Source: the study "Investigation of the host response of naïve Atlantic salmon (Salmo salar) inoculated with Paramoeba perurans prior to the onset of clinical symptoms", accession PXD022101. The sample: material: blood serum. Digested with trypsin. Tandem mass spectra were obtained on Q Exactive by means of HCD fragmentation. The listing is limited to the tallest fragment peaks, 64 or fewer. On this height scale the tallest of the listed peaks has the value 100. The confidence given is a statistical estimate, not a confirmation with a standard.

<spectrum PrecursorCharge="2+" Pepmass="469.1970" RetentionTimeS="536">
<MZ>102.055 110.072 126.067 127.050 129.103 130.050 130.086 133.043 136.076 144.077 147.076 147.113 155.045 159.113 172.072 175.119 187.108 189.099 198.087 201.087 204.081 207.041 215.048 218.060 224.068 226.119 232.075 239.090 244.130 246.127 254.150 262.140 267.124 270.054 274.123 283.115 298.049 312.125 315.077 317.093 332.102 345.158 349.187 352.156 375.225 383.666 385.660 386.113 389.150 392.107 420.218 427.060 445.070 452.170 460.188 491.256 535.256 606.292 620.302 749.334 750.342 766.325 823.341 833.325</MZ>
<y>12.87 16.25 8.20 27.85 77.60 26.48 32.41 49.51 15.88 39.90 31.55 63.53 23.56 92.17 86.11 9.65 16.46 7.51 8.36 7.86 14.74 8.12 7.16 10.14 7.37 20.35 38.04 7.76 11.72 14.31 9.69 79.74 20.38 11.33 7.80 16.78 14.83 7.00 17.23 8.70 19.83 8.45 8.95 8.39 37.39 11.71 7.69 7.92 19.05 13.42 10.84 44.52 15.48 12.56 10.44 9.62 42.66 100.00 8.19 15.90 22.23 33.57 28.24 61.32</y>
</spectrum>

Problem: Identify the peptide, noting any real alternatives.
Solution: NGC[Carbamidomethyl]AC[Carbamidomethyl]IDK, probability 99%

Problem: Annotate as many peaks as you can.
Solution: 606.292 y5 | 172.072 b2 | 262.140 y2 | 129.103 y1-H2O | 147.113 y1 | 133.043 imm C(cam) | 535.256 y4 | 144.077 a2 | 232.075 internal-C[Carbamidomethyl]A | 375.225 y3 | 766.325 y6 | 130.086 y1-NH3 | 823.341 y7 | 155.045 b2-NH3 | 332.102 b3 | 389.150 internal-C[Carbamidomethyl]ID | 315.077 b3-NH3 | 204.081 internal-C[Carbamidomethyl]A-CO | 246.127 internal-C[Carbamidomethyl]I-CO | 392.107 internal-C[Carbamidomethyl]AC[Carbamidomethyl] | 244.130 y2-H2O | 383.666 y6++ | 460.188 prec-H2O++ | 218.060 internal-GC[Carbamidomethyl] | 345.158 internal-AC[Carbamidomethyl]I | 386.113 b4-NH3 | 274.123 internal-C[Carbamidomethyl]I

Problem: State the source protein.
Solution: Complement C3 (LOC106569365, A0A1S3LZ12), residues 1498 to 1505.